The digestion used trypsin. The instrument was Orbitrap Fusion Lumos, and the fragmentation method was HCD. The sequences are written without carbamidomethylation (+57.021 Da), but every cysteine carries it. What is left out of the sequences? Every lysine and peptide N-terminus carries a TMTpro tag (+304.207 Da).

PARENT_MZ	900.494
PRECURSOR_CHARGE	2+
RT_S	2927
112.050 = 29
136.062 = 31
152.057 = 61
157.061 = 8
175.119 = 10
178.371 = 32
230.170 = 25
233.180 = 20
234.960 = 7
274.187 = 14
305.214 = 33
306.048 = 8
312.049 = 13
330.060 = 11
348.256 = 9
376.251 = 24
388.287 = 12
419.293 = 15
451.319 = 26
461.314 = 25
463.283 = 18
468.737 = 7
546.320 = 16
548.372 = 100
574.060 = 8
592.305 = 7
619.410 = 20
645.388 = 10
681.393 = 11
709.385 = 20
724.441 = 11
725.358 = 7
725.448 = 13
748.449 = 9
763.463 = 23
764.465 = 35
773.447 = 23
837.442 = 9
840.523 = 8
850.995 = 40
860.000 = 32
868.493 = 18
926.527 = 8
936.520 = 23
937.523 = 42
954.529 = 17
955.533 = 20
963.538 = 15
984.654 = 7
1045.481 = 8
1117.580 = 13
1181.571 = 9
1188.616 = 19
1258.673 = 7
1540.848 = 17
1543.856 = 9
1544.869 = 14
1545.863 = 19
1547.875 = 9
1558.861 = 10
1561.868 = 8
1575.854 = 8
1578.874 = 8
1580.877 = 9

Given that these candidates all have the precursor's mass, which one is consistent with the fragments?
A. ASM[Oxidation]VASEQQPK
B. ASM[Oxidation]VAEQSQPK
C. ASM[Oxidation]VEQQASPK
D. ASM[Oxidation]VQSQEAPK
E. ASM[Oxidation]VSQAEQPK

It is D, ASM[Oxidation]VQSQEAPK.

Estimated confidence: 0.99
Peak assignments:
mz,ion
305.214,cleaved tag
348.256,a1
376.251,b1
451.319,y1
463.283,b2
546.320,b3-CH4SO
548.372,y2
592.305,b3-H2O
619.410,y3
645.388,b4-CH4SO
681.393,a4
709.385,b4
748.449,y4
773.447,b5-CH4SO
837.442,b5
868.493,parent-CH4SO(2+)
963.538,y6
1117.580,b8-CH4SO
1181.571,b8
1188.616,b9-CH4SO